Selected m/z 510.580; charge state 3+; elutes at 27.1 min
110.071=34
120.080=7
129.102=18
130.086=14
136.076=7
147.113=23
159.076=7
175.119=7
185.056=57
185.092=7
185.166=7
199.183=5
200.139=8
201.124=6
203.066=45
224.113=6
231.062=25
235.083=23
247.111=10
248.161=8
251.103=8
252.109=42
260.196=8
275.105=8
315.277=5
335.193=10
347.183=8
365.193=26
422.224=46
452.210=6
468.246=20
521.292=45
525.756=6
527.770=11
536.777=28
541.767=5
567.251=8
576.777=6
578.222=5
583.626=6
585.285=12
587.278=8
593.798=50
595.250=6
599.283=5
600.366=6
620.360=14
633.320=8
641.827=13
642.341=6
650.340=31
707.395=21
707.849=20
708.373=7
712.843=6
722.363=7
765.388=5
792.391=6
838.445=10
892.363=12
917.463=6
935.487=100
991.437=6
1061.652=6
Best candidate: DDINHPMSVVSSTK (prob. 0.99)
Elemental formula: C63H104N18O24S | Measured neutral mass: 1528.718 Da | Residues whose order the peaks leave open: P6-M7
Fragment ions: 110.071 [Imm-H], 129.102 [y1-H2O], 130.086 [y1-NH3], 147.113 [y1], 203.066 [a2], 224.113 [NH-CO internal], 231.062 [b2], 248.161 [y2], 252.109 [NH internal], 335.193 [y3], 365.193 [INH internal], 422.224 [y4], 468.246 [y9^2+], 521.292 [y5], 527.770 [y10-H2O^2+], 536.777 [y10^2+], 567.251 [a5], 578.222 [b5-NH3], 585.285 [y11-NH3^2+], 593.798 [y11^2+], 595.250 [b5], 620.360 [y6], 641.827 [y12-NH3^2+], 650.340 [y12^2+], 707.395 [y7], 707.849 [y13^2+], 892.363 [b8-H2O], 935.487 [y9], 991.437 [b9-H2O]

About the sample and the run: Fragmentation | HCD. Sample: chemically synthesised peptides.